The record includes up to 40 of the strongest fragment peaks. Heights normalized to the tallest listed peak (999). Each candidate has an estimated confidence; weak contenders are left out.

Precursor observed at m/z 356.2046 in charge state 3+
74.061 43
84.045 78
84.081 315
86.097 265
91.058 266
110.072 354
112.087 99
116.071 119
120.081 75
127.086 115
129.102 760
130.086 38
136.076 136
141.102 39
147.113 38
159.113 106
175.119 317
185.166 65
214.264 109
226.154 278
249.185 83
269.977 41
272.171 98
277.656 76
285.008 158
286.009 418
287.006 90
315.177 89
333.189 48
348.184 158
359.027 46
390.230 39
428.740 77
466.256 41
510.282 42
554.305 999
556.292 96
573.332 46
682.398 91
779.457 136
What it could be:
1. VSTPKPANPR (secure)
PTMs: none
Chemical formula: C46H79N15O14
Calculated mass: 1065.5931 Da
Precursor error: -1.0 ppm
Matched intensity: 36%
Bond coverage: 5 of 9
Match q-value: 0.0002
From protein: FHA domain-containing protein (DPMN_065973, A0A9D3YWY0)
Residues: 275-284
Protein's organism: Dreissena polymorpha
Measured neutral mass: 1065.592 Da
Order not shown by the fragments: V1-T3, P6-N8
Assignments: 554.305: y5 | 175.119: y1 | 84.081: Imm-K-NH3 | 779.457: y7 | 159.113: a2 | 112.087: Imm-R-NH3 | 272.171: y2 | 682.398: y6 | 277.656: y5(2+) | 333.189: y6-NH3(2+) | 74.061: Imm-T | 390.230: y7(2+)

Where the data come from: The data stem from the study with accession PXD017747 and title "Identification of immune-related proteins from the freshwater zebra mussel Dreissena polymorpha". Sample organism: Dreissena polymorpha. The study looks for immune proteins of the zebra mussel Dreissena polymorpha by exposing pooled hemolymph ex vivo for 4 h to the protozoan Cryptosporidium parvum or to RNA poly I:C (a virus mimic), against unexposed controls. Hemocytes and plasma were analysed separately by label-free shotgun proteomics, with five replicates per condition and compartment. Peptides were generated by digestion with trypsin. Source instrument: Q Exactive HF.